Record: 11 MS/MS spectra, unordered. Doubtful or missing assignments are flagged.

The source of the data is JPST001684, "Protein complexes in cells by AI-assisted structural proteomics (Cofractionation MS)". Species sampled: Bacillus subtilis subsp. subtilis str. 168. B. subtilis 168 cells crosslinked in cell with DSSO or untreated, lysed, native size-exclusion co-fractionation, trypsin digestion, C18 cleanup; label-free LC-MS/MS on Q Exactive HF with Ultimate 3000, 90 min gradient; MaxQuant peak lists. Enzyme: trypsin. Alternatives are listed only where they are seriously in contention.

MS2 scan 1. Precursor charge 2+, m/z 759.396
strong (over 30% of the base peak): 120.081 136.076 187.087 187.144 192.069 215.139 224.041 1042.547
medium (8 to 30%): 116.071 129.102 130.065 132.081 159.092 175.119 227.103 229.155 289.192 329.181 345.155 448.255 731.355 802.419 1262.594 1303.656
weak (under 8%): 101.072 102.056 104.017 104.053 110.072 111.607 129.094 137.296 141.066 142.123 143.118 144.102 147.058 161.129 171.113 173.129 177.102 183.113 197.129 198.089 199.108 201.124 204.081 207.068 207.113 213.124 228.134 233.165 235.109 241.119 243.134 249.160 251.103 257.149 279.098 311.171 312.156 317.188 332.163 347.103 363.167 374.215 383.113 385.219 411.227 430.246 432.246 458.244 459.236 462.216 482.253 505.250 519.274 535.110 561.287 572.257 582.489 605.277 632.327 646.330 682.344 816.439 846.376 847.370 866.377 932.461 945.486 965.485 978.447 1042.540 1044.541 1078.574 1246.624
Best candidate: TIGGFPE[+14.0157]AVAEAAE[+14.0157]K
Estimated probability: 0.75
Also possible: TIGGFPE[+14.0157]AVAEAAEK[+14.0157] (confidence 0.10)
From protein: Arginine--tRNA ligase (argS, P46906) | Taxon: Bacillus subtilis
Assignments for the first candidate: 102.056: immonium E, 120.081: immonium F, 129.102: y1-H2O, 187.144: a2, 197.129: b2-H2O, 215.139: b2, 228.134: internal IGG, 311.171: b4-H2O, 312.156: internal PE[+14.0157]A, 329.181: b4, 432.246: y4, 458.244: b5-H2O, 561.287: y5, 632.327: y6, 802.419: y8, 945.486: y9, 1042.540: y10, 1246.624: y12, 1303.656: y13

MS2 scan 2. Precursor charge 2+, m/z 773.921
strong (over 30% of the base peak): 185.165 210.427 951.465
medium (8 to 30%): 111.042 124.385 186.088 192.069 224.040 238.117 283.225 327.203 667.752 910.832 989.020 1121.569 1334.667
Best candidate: VIGGVGLGTSLE[+14.0157]ESSK
Estimated probability: 0.20
Also possible: VIGGVGLGTSLEE[+14.0157]SSK (confidence 0.20)
Assignments for the first candidate: 185.165: a2, 327.203: b4, 951.465: y9, 1121.569: y11, 1334.667: y14

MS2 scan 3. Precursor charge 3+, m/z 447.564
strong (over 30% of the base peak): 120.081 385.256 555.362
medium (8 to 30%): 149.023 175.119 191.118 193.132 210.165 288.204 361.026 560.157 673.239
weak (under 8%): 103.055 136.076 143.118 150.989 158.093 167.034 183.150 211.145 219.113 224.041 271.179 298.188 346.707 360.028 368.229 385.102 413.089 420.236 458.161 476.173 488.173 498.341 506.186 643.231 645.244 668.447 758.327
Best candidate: FADSDLIGLPIR with an aluminium ion in place of three protons (+23.958 Da); the site is not settled
Estimated probability: 0.90
From protein: Proline--tRNA ligase (proS, O31755) | Taxon: Bacillus subtilis
Assignments: 120.081: immonium F, 158.093: y1-NH3, 175.119: y1, 183.150: internal LP-CO, 191.118: a2, 193.132: y3^2, 211.145: internal LP, 219.113: b2, 271.179: y2-NH3, 288.204: y2, 368.229: y3-NH3, 385.256: y3, 413.089: internal ADSD[+23.9581], 498.341: y4, 555.362: y5, 560.157: b5, 645.244: a6, 668.447: y6, 673.239: b6

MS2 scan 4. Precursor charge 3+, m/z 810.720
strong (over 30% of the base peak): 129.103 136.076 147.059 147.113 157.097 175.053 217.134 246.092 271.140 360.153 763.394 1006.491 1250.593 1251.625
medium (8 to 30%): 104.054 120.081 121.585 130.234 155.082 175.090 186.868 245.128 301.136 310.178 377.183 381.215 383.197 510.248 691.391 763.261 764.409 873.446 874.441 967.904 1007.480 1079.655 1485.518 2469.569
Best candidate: C[+71.0371]AMSGYLLGVNPFDQPGVEAYK
Estimated probability: 0.90
From protein: Glucose-6-phosphate isomerase (pgi, P80860) | Taxon: Bacillus subtilis
Assignments: 104.054: immonium M, 120.081: immonium F, 129.103: y1-H2O, 136.076: immonium Y, 147.059: a1, 147.113: y1, 155.082: internal PG, 157.097: internal GV, 217.134: internal PF-CO, 245.128: internal PF, 246.092: b2, 271.140: internal GVN, 310.178: y2, 381.215: y3, 510.248: y4, 763.394: y7, 873.446: y8-H2O, 874.441: y8-NH3, 1006.491: y9, 1250.593: y11

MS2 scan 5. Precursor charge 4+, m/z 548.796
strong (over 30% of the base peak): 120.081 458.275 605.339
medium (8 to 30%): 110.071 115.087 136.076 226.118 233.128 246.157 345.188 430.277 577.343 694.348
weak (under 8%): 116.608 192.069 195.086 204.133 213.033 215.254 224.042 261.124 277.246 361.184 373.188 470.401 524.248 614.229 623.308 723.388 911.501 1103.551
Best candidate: RSTIFPQFIGHTIAVYDGR[+14.0157]
Estimated probability: 0.35
Assignments: 110.071: immonium H, 120.081: immonium F, 136.076: immonium Y, 195.086: internal GH, 226.118: internal PQ, 246.157: y2, 345.188: b3, 361.184: y3, 373.188: internal FPQ, 430.277: a4, 458.275: b4, 524.248: y4, 577.343: a5, 605.339: b5, 623.308: y5, 694.348: y6

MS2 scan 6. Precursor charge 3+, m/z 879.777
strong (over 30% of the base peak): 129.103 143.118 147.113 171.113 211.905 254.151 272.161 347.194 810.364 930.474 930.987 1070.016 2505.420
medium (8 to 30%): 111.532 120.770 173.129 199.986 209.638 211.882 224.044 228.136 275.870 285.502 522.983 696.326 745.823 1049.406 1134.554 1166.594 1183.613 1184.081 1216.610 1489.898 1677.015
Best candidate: VATVEYDPNRSANIALINYADGE[+14.0157]K
Estimated probability: 0.40
Assignments: 129.103: y1-H2O, 143.118: a2, 147.113: y1, 171.113: b2, 228.136: internal NI, 254.151: b3-H2O, 272.161: b3, 347.194: y3, 696.326: y6, 810.364: y7

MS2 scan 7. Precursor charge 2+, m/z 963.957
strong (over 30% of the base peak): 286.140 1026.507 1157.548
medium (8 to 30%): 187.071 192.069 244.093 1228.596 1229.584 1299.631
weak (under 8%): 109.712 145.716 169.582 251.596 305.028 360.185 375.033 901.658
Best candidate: GEVVNEAAMPD[-18.0106]LTDDQLK
Estimated probability: 0.10
Also possible: GEVVNEAAMPDLTD[-18.0106]DQLK (confidence 0.10); GEVVNEAAMPDLTDD[-18.0106]QLK (confidence 0.10); GEVVNEAAMPDLT[-18.0106]DDQLK (confidence 0.10)
Assignments for the first candidate: 187.071: b2, 244.093: internal NE, 286.140: b3, 1026.507: y9, 1157.548: y10, 1228.596: y11, 1299.631: y12

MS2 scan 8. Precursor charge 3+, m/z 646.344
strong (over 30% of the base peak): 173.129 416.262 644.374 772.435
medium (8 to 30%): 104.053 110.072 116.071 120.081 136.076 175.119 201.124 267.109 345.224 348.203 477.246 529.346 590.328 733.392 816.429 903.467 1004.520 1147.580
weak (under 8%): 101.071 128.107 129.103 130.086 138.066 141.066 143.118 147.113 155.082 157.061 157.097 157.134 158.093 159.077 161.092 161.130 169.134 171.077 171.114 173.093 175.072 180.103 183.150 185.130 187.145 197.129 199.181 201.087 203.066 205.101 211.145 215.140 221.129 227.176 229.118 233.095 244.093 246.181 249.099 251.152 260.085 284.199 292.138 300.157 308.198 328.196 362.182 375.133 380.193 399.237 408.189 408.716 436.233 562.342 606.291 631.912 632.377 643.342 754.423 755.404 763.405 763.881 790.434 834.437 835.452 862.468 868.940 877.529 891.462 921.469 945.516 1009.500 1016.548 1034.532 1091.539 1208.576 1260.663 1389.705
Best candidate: SIPLHEIE[+14.0157]TMQDIAGLR
Estimated probability: 0.90
Calculated mass: 1936.0088 Da | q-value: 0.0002 | From protein: GTP pyrophosphokinase YjbM (yjbM, O31611) | Taxon: Bacillus subtilis
Assignments: 101.071: immonium Q, 104.053: immonium M, 110.072: immonium H, 143.118: internal GL-CO, 157.134: internal IA-CO, 158.093: y1-NH3, 171.114: internal GL, 173.129: a2, 175.119: y1, 183.150: internal IP-CO, 185.130: internal IA, 201.124: b2, 205.101: internal TM-CO, 211.145: internal IP, 229.118: internal DI, 233.095: internal TM, 244.093: internal QD, 249.099: internal HE-H2O, 251.152: internal LH, 267.109: internal HE, 300.157: internal DIA, 328.196: y3-NH3, 345.224: y3, 348.203: internal PLH, 362.182: internal LHE-H2O, 375.133: internal MQD, 380.193: internal LHE, 399.237: y4-NH3, 416.262: y4, 477.246: internal PLHE, 529.346: y5, 590.328: internal PLHEI, 644.374: y6, 733.392: internal PLHEIE[+14.0157], 754.423: y7-H2O, 755.404: y7-NH3, 763.881: y13^2, 772.435: y7, 903.467: y8, 1004.520: y9, 1016.548: b9-H2O, 1147.580: y10, 1260.663: y11, 1389.705: y12

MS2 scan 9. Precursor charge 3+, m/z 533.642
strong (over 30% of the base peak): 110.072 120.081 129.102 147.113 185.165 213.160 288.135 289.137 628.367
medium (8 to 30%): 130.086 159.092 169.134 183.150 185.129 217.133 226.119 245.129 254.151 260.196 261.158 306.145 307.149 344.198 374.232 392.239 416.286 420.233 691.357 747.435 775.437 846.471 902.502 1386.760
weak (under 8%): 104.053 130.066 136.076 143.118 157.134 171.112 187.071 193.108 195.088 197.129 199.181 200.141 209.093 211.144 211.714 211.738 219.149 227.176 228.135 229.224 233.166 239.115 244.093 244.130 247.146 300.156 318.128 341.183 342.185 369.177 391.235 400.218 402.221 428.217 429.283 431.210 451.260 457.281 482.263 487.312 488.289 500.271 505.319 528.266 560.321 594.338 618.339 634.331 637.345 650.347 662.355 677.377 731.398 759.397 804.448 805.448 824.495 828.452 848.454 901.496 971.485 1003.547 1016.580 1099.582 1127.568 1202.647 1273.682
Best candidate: IVIADAGLPVPDGVLK + a sodium ion in place of a proton (+21.982 Da) (site open)
Estimated probability: 0.90
From protein: D-ribose pyranase (rbsD, P36946) | Taxon: Bacillus subtilis
Assignments: 129.102: y1-H2O, 130.086: y1-NH3, 147.113: y1, 185.165: a2, 213.160: b2, 260.196: y2, 369.177: internal VPDG, 416.286: y4, 482.263: internal PDGVL, 628.367: y6, 637.345: y13^2, 662.355: b7, 747.435: a8, 775.437: b8, 824.495: y8, 1202.647: y12, 1273.682: y13, 1386.760: y14

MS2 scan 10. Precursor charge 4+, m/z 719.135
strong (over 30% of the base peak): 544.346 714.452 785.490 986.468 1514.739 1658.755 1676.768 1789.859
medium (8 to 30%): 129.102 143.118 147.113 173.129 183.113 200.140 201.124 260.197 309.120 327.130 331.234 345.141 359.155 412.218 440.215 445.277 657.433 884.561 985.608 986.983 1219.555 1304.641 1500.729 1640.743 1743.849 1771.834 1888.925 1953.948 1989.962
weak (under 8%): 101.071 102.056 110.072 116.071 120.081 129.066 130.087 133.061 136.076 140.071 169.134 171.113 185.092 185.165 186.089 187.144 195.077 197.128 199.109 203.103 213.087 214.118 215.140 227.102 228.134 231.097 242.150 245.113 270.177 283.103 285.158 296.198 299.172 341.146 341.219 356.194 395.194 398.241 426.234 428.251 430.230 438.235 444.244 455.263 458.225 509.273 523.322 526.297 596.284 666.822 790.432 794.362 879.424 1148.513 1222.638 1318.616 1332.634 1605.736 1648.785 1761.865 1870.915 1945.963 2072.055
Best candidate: none found

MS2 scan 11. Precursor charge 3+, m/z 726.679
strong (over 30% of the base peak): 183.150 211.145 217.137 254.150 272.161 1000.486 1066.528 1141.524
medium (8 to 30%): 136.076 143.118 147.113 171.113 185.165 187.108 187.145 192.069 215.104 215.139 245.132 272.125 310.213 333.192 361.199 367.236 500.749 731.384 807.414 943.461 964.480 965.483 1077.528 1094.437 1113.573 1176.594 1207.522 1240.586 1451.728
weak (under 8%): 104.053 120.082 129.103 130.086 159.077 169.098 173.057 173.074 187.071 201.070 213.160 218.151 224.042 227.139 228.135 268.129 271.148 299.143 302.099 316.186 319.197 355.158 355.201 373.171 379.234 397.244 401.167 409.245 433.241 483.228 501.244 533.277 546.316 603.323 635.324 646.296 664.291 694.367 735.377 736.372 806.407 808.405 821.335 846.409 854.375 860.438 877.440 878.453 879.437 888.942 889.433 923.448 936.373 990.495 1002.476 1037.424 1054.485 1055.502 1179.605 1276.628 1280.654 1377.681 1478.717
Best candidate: unassigned